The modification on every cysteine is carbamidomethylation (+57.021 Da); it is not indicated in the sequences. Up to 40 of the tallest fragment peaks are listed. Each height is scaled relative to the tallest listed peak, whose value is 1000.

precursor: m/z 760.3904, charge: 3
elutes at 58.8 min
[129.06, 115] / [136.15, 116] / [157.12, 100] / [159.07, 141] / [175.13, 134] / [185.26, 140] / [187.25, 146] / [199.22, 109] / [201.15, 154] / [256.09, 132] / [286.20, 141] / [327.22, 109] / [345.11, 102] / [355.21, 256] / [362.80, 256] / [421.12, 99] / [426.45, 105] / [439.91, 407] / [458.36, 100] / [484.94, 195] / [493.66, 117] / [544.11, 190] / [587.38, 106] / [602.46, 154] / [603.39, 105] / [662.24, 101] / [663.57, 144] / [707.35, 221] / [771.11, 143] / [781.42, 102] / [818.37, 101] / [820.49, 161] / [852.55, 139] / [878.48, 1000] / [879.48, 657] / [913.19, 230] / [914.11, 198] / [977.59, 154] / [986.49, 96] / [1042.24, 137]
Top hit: EYNHYPLSVQAVPGHELGLR
Confidence in the match: 0.99
PTMs: none | Matched intensity: 53% | Bonds covered: 8 of 19 | Precursor neutral mass: 2278.149 Da | Order taken from the database: E1-H4, Y5-A11, L17-L19
Fragment matches:
136.15 Imm-Y
157.12 y1-H2O+
175.13 y1+
327.22 y3-H2O+
345.11 y3+ or b5-H2O++
362.80 y6++
439.91 y8++
458.36 y4+
544.11 b4+
587.38 y5+
707.35 b5+ or y6-NH3+
781.42 y7+
878.48 y8+
879.48 y8+ M+1
977.59 y9+
986.49 b8-H2O+

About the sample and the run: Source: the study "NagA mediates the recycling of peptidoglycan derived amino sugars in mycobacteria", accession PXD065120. Species sampled: Mycolicibacterium smegmatis. Experimental condition: material: whole cells; medium: Middlebrook 7H9; time: mid-exponential phase (OD600 0.8); genotype: wild type. Proteolysis was carried out with trypsin. The mass spectrometer used for acquisition was Orbitrap Fusion. The fragment scans are low resolution (about ±0.5 m/z).